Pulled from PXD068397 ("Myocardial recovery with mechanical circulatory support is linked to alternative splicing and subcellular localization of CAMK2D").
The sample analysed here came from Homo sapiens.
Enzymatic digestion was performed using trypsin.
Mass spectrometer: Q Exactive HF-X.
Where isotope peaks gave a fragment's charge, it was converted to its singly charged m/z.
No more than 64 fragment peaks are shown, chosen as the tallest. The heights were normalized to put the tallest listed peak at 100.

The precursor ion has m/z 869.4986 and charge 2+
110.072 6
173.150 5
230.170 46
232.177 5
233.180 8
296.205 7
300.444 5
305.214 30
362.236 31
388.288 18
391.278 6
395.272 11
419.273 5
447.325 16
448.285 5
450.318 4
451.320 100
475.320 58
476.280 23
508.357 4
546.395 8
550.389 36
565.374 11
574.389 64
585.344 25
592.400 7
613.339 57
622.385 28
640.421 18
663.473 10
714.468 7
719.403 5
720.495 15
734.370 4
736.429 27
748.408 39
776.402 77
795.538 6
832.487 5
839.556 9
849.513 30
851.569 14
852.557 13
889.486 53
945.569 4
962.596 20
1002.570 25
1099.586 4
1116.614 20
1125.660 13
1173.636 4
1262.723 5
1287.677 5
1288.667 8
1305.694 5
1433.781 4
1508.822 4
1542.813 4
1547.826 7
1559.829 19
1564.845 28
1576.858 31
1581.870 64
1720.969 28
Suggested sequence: [+304.2071]-GNHYILNGNK[+304.2071]
Confidence: firm, 99%
PTMs: a TMTpro tag on the N-terminus and a TMTpro tag on K10
Chemical formula: C65[13C]14H126N18[15N]4O21
Monoisotopic mass: 1736.9819 Da
Matched intensity: 51%
Taxon: Homo sapiens
Order not shown by the fragments: none
What each peak is:
110.072 6 imm. H
173.150 5 unknown
230.170 46 unknown
232.177 5 unknown
233.180 8 unknown
296.205 7 unknown
300.444 5 unknown
305.214 30 whole tag
362.236 31 b1
388.288 18 unknown
391.278 6 unknown
395.272 11 unknown
419.273 5 unknown
447.325 16 unknown
448.285 5 a2
450.318 4 unknown
451.320 100 y1
475.320 58 unknown
476.280 23 b2
508.357 4 unknown
546.395 8 unknown
550.389 36 unknown
565.374 11 unknown
574.389 64 unknown
585.344 25 a3
592.400 7 unknown
613.339 57 b3
622.385 28 y3
640.421 18 unknown
663.473 10 unknown
714.468 7 unknown
719.403 5 y4-NH3
720.495 15 unknown
734.370 4 unknown
736.429 27 y4
748.408 39 a4
776.402 77 b4
795.538 6 unknown
832.487 5 y5-NH3
839.556 9 unknown
849.513 30 y5
851.569 14 unknown
852.557 13 unknown
889.486 53 b5
945.569 4 y6-NH3
962.596 20 y6
1002.570 25 b6
1099.586 4 b7-NH3
1116.614 20 b7
1125.660 13 y7
1173.636 4 b8
1262.723 5 y8
1287.677 5 b9
1288.667 8 unknown
1305.694 5 unknown
1433.781 4 unknown
1508.822 4 unknown
1542.813 4 unknown
1547.826 7 unknown
1559.829 19 unknown
1564.845 28 unknown
1576.858 31 unknown
1581.870 64 unknown
1720.969 28 unknown